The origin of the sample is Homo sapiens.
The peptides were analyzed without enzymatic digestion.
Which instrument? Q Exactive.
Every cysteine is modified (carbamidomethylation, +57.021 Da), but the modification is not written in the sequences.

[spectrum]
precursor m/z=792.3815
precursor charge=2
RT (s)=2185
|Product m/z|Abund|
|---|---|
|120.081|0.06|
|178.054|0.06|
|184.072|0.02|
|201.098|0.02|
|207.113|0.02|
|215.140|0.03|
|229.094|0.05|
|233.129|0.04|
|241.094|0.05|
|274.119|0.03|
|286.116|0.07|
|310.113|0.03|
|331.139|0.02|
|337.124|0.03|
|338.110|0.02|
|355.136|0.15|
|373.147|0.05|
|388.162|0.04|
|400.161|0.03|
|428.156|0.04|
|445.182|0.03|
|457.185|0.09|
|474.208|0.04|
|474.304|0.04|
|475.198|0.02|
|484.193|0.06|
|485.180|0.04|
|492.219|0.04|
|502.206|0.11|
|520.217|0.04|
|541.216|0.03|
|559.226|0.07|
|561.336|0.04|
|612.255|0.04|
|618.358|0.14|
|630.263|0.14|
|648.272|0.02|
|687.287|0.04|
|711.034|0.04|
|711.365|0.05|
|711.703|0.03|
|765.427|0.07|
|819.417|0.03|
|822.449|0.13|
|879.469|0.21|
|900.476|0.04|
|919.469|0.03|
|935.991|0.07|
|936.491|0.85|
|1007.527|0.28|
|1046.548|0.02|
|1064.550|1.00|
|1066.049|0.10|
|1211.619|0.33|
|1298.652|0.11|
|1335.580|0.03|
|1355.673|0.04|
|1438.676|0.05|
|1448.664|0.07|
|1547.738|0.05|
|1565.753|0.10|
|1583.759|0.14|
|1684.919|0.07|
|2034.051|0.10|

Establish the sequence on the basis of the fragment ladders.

Precursor: m/z 792.3815; charge: 2+; neutral mass: 1582.748 Da.

y ladder from the C-terminus, baseline water + proton = 19.018:
y? 474.304: +455.286 = a gap of unknown composition
y? 561.336: +87.032 = S
y? 618.358: +57.022 = G
y? 765.427: +147.069 = F
y? 822.449: +57.022 = G
y? 879.469: +57.020 = G
y? 936.491: +57.022 = G
y? 1007.527: +71.036 = A
y? 1064.550: +57.023 = G
y? 1211.619: +147.069 = F
y? 1298.652: +87.033 = S
y? 1355.673: +57.021 = G
MH+ - last y ion: 228.08 = a gap, perhaps M + P, or N + N

b ladder, read from the N-terminal end, beginning with a proton (1.007):
b? 229.094: +228.087 = a gap, perhaps M + P, or N + N
b? 286.116: +57.022 = G
b? 373.147: +87.031 = S
b? 520.217: +147.070 = F
b? 648.272: +128.055 = a gap, perhaps Q, or A + G

Partial sequence: {228.087}GSFGAGGGFGS{455.286}.

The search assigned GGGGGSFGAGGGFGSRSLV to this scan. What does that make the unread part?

228.087 = GGGG (calculated 228.086)
455.286 = RSLV (calculated 455.286)
Calculated mass 1582.749 Da; observed 1582.748 Da.

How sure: 99%
Ions assigned:
| m/z | ion |
|---|---|
| 1064.550 | y(12) |
| 936.491 | y(10) |
| 1211.619 | y(13) |
| 1007.527 | y(11) |
| 879.469 | y(9) |
| 355.136 | b(6)-H2O |
| 1583.759 | parent |
| 630.263 | b(9)-H2O |
| 618.358 | y(6) |
| 822.449 | y(8) |
| 502.206 | b(7)-H2O |
| 1298.652 | y(14) |
| 1448.664 | b(18)-H2O |
| 286.116 | b(5) |
| 559.226 | b(8)-H2O |
| 765.427 | y(7) |
| 120.081 | imm F |
| 373.147 | b(6) |
| 229.094 | b(4) |
| 492.219 | a(7) |
| 687.287 | b(10)-H2O |
| 561.336 | y(5) |
| 1355.673 | y(15) |
| 520.217 | b(7) |
| 474.304 | y(4) |
| 1335.580 | b(17)-H2O |
| 919.469 | y(10)-NH3 |
| 1046.548 | y(12)-H2O |
| 201.098 | a(4) |
| 648.272 | b(9) |